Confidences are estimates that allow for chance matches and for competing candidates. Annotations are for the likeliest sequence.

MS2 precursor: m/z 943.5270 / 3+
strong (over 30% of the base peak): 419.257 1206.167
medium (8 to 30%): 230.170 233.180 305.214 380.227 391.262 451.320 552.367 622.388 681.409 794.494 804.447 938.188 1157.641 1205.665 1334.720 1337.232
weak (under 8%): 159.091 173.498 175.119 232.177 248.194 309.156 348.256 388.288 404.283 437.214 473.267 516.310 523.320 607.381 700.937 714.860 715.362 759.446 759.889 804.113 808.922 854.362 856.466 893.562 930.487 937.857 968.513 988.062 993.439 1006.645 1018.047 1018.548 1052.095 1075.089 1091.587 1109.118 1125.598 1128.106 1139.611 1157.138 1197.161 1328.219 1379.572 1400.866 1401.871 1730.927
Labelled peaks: {"y1": 451.320, "y2": 552.367, "y3": 681.409, "y4": 794.494, "y5": 893.562, "y6": 1006.645, "y10": 1400.866, "y10++": 700.937, "y18++": 1157.138, "y19++": 1205.665, "y19+++": 804.113, "b1": 419.257, "b2": 516.310, "b10++": 714.860, "b15++": 968.513, "b16++": 1018.047, "y19-NH3++": 1197.161, "a1": 391.262, "prec-NH3+++": 937.857, "PPN internal": 309.156, "PPNQ internal": 437.214, "PPSLLV internal": 607.381, "tag ion": 305.214, "b10++ isotope": 715.362, "prec-NH3+++ isotope": 938.188, "b16++ isotope": 1018.548, "y18++ isotope": 1157.641, "y19++ isotope": 1206.167, "y10 isotope": 1401.871}
Leading candidate: [+304.2071]-NPPNQSSNERPPSLLVIETK[+304.2071] (prob. 90%)
Chemical formula: C111[13C]14H208N30[15N]4O39 | Calculated mass: 2827.5689 Da | Intensity explained: 63% | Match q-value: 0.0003 | Taxon: Rattus norvegicus | Order not shown by the fragments: P3-R10, P11-L14

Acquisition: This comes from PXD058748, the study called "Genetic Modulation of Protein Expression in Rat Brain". The sample material stems from Rattus norvegicus. The sample: material: whole brain. Proteins were proteolysed with trypsin. MS2 spectra: HCD, acquired on Orbitrap Fusion.